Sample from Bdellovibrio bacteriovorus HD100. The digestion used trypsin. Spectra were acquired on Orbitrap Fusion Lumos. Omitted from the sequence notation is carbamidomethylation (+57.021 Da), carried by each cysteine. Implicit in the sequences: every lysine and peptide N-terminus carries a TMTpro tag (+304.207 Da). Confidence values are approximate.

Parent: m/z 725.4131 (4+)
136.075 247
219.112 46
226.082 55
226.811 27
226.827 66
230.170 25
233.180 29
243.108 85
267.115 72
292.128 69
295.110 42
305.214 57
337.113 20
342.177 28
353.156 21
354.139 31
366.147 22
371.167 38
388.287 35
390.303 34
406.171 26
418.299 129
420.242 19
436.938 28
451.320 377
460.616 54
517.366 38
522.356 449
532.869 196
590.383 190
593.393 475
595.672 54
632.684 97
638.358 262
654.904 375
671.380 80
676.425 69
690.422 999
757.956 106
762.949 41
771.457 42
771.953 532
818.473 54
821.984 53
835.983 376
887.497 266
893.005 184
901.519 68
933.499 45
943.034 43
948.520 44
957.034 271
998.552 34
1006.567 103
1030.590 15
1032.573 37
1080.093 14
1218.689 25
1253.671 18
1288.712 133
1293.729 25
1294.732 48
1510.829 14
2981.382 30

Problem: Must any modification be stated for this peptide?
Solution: Modifications to report: none.

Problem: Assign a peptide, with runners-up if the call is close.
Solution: ITLKDEAYQNQVYMAAK
ID confidence: confident

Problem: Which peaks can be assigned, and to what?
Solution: 136.075 immonium Y; 243.108 int QN; 267.115 int YM-28; 292.128 int YQ; 295.110 int YM; 305.214 whole tag; 342.177 int NQV; 366.147 int YMA; 371.167 int QNQ; 390.303 a1; 406.171 int YQN; 418.299 b1; 451.320 y1; 522.356 y2; 532.869 b4^2; 590.383 b5^2; 593.393 y3; 654.904 b6^2; 690.422 b7^2; 762.949 b8-18^2; 771.953 b8^2; 835.983 b9^2; 887.497 y5; 893.005 b10^2; 948.520 b11-17^2; 957.034 b11^2; 1006.567 b12^2

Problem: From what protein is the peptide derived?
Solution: Small ribosomal subunit protein uS4B (rpsD2, Q6MIP0), residues 142 to 158.

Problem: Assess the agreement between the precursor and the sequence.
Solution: Theory gives m/z 725.4108; the error is then +3.1 ppm.

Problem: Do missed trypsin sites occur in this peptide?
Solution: Number missed: 1, directly after K4.